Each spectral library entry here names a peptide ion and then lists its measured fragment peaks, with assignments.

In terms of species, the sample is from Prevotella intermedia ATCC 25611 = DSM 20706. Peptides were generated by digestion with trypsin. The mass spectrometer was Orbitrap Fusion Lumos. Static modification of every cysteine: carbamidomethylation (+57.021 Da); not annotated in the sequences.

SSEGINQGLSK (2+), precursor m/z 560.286
84.080  93 immonium K-17
86.096  107 immonium L/I
102.054  305 immonium E
110.071  43
110.096  64
127.122  96
129.065  144
129.102  171 y1-18
136.075  42
147.076  372 a2
147.112  145 y1
155.117  264
157.060  212 b2-18
175.071  361 b2
175.119  102
178.246  57
187.071  68 int. EG
189.087  68 int. SE-28
199.071  74 int. SE-18
212.139  125
215.113  39 int. NQ-28
217.081  67 int. SE
232.140  39
234.144  311 y2
243.108  58 int. NQ
254.149  69
274.103  63 int. SEG
286.103  240 b3-18
300.130  56 int. NQG
304.114  37 b3
331.209  442
343.125  104 b4-18
347.228  46 y3
361.135  131 b4
404.250  266 y4
413.214  71 int. GINQ
445.211  229
446.225  124
470.236  39
514.298  39 y5-18
515.282  57 y5-17
532.309  177 y5
541.774  48
542.269  125
550.778  305
551.272  660
581.270  44
604.305  211
629.326  104 y6-17
646.352  784 y6
646.414  37
705.353  260
759.435  202 y7
771.332  61
788.358  170
799.437  45 y8-17
816.458  1000 y8
889.417  147
907.427  112
927.487  117 y9-18
945.499  421 y9
964.448  382
990.464  155
1032.526  40 y10
Certainty: 0.99

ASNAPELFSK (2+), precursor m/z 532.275
83.061  24
84.081  16 immonium K-17
86.097  38 immonium L/I
87.052  13
87.056  256 immonium N
113.072  42
120.082  14 immonium F
129.103  47 y1-18
130.087  21 y1-17
131.082  140 a2
141.067  32 b2-18
147.114  49 y1
158.094  130 int. NA-28
159.078  136 b2
186.089  75 int. NA
202.084  88 int. SN
212.068  16
216.136  16 y2-18
227.105  70 int. PE
227.115  13
230.115  21
234.147  104 y2
245.127  16 a3
255.111  76 b3-18
271.106  21
273.122  286 b3
281.127  15
283.106  29
299.138  27
301.117  30
316.164  73 a4
325.154  15
326.149  26 b4-18
340.190  123 int. PEL
344.160  120 b4
360.703  159 y6^2+
381.217  157 y3
388.698  29
396.222  14 y7^2+
396.724  15
411.228  13 int. APEL
458.737  14
459.264  46
487.260  68 int. PELF
494.302  119 y4
558.297  14
574.292  31 int. PELFS
605.335  15 y5-18
623.346  79 y5
643.359  14
702.388  34 y6-18
720.399  1000 y6
737.372  17
740.411  21
791.437  215 y7
801.420  17
827.446  13
836.442  22
888.455  47 y8-17
905.481  159 y8
957.473  17
975.488  54 y9-17
992.513  25 y9
1003.484  31
Certainty: 0.99